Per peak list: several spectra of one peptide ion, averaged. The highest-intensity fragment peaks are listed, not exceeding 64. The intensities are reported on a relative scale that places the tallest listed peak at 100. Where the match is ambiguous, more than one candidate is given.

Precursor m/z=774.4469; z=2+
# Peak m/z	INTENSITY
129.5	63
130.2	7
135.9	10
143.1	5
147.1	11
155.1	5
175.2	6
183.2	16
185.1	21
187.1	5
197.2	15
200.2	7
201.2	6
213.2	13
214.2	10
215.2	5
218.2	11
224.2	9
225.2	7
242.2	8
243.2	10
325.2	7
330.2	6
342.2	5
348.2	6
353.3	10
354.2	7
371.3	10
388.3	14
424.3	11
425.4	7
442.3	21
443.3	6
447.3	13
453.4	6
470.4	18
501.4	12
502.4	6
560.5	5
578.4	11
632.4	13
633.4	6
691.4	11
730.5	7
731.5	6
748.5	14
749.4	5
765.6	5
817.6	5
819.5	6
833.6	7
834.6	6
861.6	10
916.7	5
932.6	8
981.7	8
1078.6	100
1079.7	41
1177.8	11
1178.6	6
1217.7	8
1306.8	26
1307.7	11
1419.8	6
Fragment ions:
* 147.1 = y1 +K
* 218.2 = y2 +A
* 388.3 = y4 +GI
* 501.4 = y5 +L
* 632.4 = y6 +M
* 981.7 = y9 +SYV
* 1078.6 = y10 +P
* 1177.8 = y11 +V
* 1306.8 = y12 +E
* 1419.8 = y13 +I
* 242.2 = b2 +KI
* 371.3 = b3 +E
* 470.4 = b4 +V
* 817.6 = b7 +PSY
* 916.7 = b8 +V
* 1217.7 = b11 +MLG
* 130.2 = y1-NH3
* 200.2 = y2-H2O
* 224.2 = b2-H2O
* 353.3 = b3-H2O
* 453.4 = b4-NH3
* 442.3 = a4
* 765.6 = parent-H2O^2+
* 633.4 = y6 isotope
* 1079.7 = y10 isotope
* 1178.6 = y11 isotope
* 1307.7 = y12 isotope
Sequence: KIEVPSYVMLGIAK
Probability: 0.99
Elemental formula: C72H122N16O19S | Explained intensity: 52% | Residues whose order the peaks leave open: S6-Y7

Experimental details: This one is from Zea mays. Which fragmentation method? HCD. Low-resolution MS/MS; allow 0.5 m/z on fragment masses.